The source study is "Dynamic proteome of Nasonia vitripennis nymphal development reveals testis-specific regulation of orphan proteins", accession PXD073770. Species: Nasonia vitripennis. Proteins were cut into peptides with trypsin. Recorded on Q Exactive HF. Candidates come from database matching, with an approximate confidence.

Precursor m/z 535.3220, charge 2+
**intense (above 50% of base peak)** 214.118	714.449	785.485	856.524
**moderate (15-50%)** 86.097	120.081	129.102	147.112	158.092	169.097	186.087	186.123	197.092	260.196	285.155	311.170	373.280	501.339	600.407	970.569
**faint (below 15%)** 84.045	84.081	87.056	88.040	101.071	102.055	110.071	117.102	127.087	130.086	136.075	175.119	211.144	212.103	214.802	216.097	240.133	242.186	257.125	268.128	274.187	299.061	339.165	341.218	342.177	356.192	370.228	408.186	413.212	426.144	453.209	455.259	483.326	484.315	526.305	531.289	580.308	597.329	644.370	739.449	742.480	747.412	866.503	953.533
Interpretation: VNAANVQLLK (prob. 0.99)
Elemental formula: C47H84N14O14; Monoisotopic mass: 1068.6291 Da; Precursor mass error: +0.3 ppm; Intensity explained: 75%; Backbone bonds with an ion: 9 of 9; Protein: transketolase (100115215, A0A7M7GLR0)
Annotation:
84.045 immonium Q-17
84.081 immonium K-17
86.097 immonium L/I
87.056 immonium N
101.071 immonium Q
129.102 y1-18
130.086 y1-17
147.112 y1
158.092 int NA-28
186.087 int NA
186.123 a2
197.092 b2-17
214.118 b2
242.186 y2-18
257.125 int NAA
260.196 y2
268.128 b3-17
285.155 b3
339.165 b4-17
341.218 int VQL
342.177 int NVQ
356.192 b4
373.280 y3
413.212 int ANVQ
453.209 b5-17
455.259 int NVQL
483.326 y4-18
484.315 y4-17
501.339 y4
600.407 y5
714.449 y6
785.485 y7
856.524 y8
953.533 y9-17
970.569 y9